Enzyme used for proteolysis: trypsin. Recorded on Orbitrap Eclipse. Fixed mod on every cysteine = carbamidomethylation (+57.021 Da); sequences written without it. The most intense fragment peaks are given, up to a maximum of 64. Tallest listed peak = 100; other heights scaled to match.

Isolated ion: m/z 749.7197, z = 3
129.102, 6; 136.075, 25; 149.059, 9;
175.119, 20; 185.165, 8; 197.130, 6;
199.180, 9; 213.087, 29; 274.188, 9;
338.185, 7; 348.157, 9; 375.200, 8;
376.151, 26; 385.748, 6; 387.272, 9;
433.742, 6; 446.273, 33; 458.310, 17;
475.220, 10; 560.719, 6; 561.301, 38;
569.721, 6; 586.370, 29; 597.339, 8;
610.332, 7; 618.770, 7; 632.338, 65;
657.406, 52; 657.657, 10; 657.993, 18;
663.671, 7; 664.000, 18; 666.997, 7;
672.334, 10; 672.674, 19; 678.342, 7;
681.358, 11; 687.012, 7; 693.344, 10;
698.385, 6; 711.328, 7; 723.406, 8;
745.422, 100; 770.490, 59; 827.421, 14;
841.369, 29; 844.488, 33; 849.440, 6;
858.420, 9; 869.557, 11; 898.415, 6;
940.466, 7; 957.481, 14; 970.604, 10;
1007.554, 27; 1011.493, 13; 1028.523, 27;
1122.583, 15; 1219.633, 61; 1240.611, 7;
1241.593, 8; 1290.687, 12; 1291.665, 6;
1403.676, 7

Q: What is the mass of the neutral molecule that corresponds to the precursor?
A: Neutral mass = 3 × (m/z − 1.00728) = 2246.137 Da.

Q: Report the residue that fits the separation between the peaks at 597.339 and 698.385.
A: Observed 101.046, residue mass 101.048, matched to threonine (T).

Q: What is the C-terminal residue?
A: Arginine (R).

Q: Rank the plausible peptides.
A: LLNAGQTCVAPDYVLADATVR
Estimated confidence: 99%

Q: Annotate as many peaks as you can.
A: 136.075 Y immonium, 175.119 y1, 199.180 a2, 213.087 int(PD), 274.188 y2, 376.151 int(PDY), 446.273 y4, 475.220 int(PDYV), 561.301 y5, 597.339 b6, 632.338 y6, 681.358 b7-NH3, 698.385 b7, 745.422 y7, 844.488 y8, 858.420 b8, 940.466 b9-NH3, 957.481 b9, 1007.554 y9, 1011.493 b10-NH3, 1028.523 b10, 1122.583 y10, 1219.633 y11, 1240.611 b12, 1290.687 y12, 1403.676 b13

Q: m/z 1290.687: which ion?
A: m/z 1290.687 is identified as y12, representing the last 12 residues (APDYVLADATVR), charge 1+.

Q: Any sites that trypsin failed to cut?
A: None present.

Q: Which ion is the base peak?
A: m/z: 745.422 | Ion: y7 | Description: the last 7 residues (LADATVR), charge 1+

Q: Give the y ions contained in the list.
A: y1, y2, y4, y5, y6, y7, y8, y9, y10, y11 and y12.